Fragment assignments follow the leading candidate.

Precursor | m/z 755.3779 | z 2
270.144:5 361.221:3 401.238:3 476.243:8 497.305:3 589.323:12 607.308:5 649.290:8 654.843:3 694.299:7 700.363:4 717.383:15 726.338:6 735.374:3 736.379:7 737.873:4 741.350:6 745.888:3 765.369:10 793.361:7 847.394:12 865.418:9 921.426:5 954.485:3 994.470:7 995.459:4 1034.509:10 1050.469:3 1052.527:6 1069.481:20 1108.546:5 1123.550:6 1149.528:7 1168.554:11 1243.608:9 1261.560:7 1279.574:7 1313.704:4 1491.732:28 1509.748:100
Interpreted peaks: 1509.748 precursor, 1069.481 y10, 717.383 y6, 589.323 y5, 1168.554 y11, 765.369 a8, 1034.509 b10, 649.290 y12^2, 476.243 y4, 1149.528 b11, 694.299 b7, 1279.574 y12-18, 793.361 b8, 994.470 y9-18, 921.426 b9, 700.363 y6-17, 361.221 y3
Candidate: LVEVGGDVQLDSVR with an aluminium ion in place of three protons (+23.958 Da); the site is not settled (prob. 90%)
From protein: Galectin-7 (LGALS7, P47929)
Organism: Homo sapiens

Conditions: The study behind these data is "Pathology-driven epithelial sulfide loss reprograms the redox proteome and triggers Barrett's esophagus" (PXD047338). Species of origin: Homo sapiens. The study examines protein persulfidation and total proteome changes in esophageal epithelium across healthy squamous, reflux-exposed (GERD) and metaplastic (Barrett's esophagus) tissue from patients. Experimental models altering hydrogen sulfide levels are also used. Sample conditions: material: esophageal biopsy. The proteins had been digested by trypsin. The measurements were made on timsTOF Pro 2.